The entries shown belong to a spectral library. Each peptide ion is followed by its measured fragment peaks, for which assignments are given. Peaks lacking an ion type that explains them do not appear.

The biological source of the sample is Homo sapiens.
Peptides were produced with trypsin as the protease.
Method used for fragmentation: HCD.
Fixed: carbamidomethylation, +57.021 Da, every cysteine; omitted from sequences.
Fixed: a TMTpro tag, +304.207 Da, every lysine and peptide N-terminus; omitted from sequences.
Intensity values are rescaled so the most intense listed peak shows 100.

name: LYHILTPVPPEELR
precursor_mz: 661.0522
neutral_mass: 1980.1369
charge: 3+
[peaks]
110.0711[100] = H immonium
136.0753[3] = Y immonium
169.1331[9] = internal-PV-CO
175.1186[8] = y1
195.1132[2] = internal-PP
197.1283[3] = internal-PV
199.1071[3] = internal-TP
227.1018[2] = internal-PE
227.1747[2] = internal-IL
251.1501[2] = internal-HI
288.2024[10] = y2
305.2155[5] = whole tag
322.1730[2] = y5 2+
324.1554[2] = internal-PPE
356.1449[2] = internal-PEE
359.7142[72] = b3 2+
370.6996[13] = y6 2+
390.3051[6] = a1
416.2564[15] = b4 2+
417.2447[4] = y3
418.2991[28] = b1
453.1971[5] = internal-PPEE
472.7990[4] = b5 2+
514.3177[5] = b6-H2O 2+
553.3686[5] = a2
581.3612[78] = b2
643.3390[8] = y5
690.4242[9] = a3
718.4197[29] = b3
723.3630[14] = y6-NH3
740.3911[33] = y6
831.5041[4] = b4
832.5060[4] = b4 isotope
839.4589[4] = y7
936.5117[34] = y8
937.5139[37] = y8 isotope
1027.6282[2] = b6-H2O
1037.5601[10] = y9
1038.5583[11] = y9 isotope
1150.6431[11] = y10
Assignment confidence: confident, 99%

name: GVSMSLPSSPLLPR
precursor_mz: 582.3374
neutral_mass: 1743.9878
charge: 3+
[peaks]
157.0971[16] = internal-PS-CO
167.0814[15] = internal-PS-H2O
175.1190[16] = y1
183.1491[12] = internal-LP-CO
185.0921[16] = internal-PS
211.1439[15] = internal-LP
254.1135[19] = internal-PSS-H2O
255.1449[18] = y2-NH3
272.1237[8] = internal-PSS
272.1719[23] = y2
298.2000[7] = y5 2+
305.2155[14] = whole tag
324.2285[6] = internal-PLL
332.7111[6] = y6-H2O 2+
362.2367[13] = b1
385.2555[7] = y3
433.3124[10] = a2
461.3061[49] = b2
482.2601[5] = internal-PSSPL
498.3397[9] = y4
520.3447[5] = a3
530.3275[17] = b3-H2O
548.3373[58] = b3
595.3925[39] = y5
634.3452[9] = y12-NH3 2+
651.3836[8] = a4
661.3683[5] = b4-H2O
679.3776[33] = b4
682.4238[22] = y6
738.4137[12] = a5
748.3992[55] = b5-H2O
766.4095[53] = b5
769.4570[34] = y7
770.4588[34] = y7 isotope
848.5001[6] = y8-H2O
851.5005[7] = a6
861.4826[7] = b6-H2O
866.5081[100] = y8
879.4951[8] = b6
880.4990[8] = b6 isotope
Assignment confidence: confident, 99%

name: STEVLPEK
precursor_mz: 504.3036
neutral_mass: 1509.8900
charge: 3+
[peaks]
199.1072[12] = internal-PE-CO
227.1021[6] = internal-PE
305.2147[7] = whole tag
330.2065[2] = y3-H2O 2+
339.2113[25] = y3 2+
392.2471[5] = b1
451.3200[36] = y1
475.2827[5] = b2-H2O
493.2938[9] = b2
562.3515[5] = y2-H2O
580.3617[32] = y2
594.3409[11] = a3
604.3249[5] = b3-H2O
622.3358[100] = b3
677.4142[49] = y3
693.4087[17] = a4
703.3934[1] = b4-H2O
721.4038[55] = b4
790.5007[1] = y4
806.4949[2] = a5
834.4871[6] = b5
Assignment confidence: confident, 99%

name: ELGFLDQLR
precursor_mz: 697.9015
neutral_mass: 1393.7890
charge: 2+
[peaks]
112.0869[6] = R-NH3 immonium
120.0807[23] = F immonium
158.0921[16] = y1-NH3
175.1186[59] = y1
229.1182[4] = internal-LD
244.0929[7] = internal-DQ
271.1762[9] = y2-NH3
288.2025[8] = y2
305.2149[11] = whole tag
318.1807[5] = internal-LGF
357.1762[6] = internal-LDQ
398.2502[9] = y3-H2O
399.2321[6] = y3-NH3
406.2625[7] = a1
416.2610[100] = y3
434.2580[23] = b1
514.2604[6] = y4-NH3
519.3464[4] = a2
531.2870[8] = y4
547.3420[9] = b2
604.3619[21] = b3
644.3707[5] = y5
723.4350[9] = a4
751.4310[35] = b4
791.4404[4] = y6
848.4597[14] = y7
864.5157[8] = b5
961.5440[33] = y8
979.5410[28] = b6
1107.6027[9] = b7
Assignment confidence: confident, 99%

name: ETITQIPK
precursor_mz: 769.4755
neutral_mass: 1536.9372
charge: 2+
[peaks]
305.2156[50] = whole tag
406.2627[8] = a1
434.2566[30] = b1
451.3203[80] = y1
535.3088[11] = b2
548.3725[100] = y2
620.3951[18] = a3
648.3859[12] = b3
749.4412[9] = b4
849.4980[9] = a5
860.4849[21] = b5-NH3
877.4968[25] = b5
990.5853[11] = b6
Assignment confidence: confident, 99%

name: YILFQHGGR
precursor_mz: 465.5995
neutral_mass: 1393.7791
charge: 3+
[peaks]
110.0711[66] = H immonium
112.0868[5] = R-NH3 immonium
120.0805[100] = F immonium
136.0753[10] = Y immonium
158.0919[8] = y1-NH3
175.1185[17] = y1
195.0872[9] = internal-HG
213.6135[17] = y4 2+
232.1397[3] = y2
269.1318[9] = y5-NH3 2+
272.1346[5] = y3-NH3
276.1339[4] = internal-FQ
289.1611[37] = y3
305.2146[12] = whole tag
409.1930[9] = y4-NH3
426.2197[45] = y4
440.2845[14] = a1
468.2787[87] = b1
537.2504[17] = y5-NH3
553.3669[12] = a2
554.2770[22] = y5
581.3624[71] = b2
666.4482[4] = a3
684.3193[4] = y6-NH3
694.4460[32] = b3
701.3448[23] = y6
814.4295[10] = y7
841.5085[4] = b4
927.5137[4] = y8
Assignment confidence: confident, 99%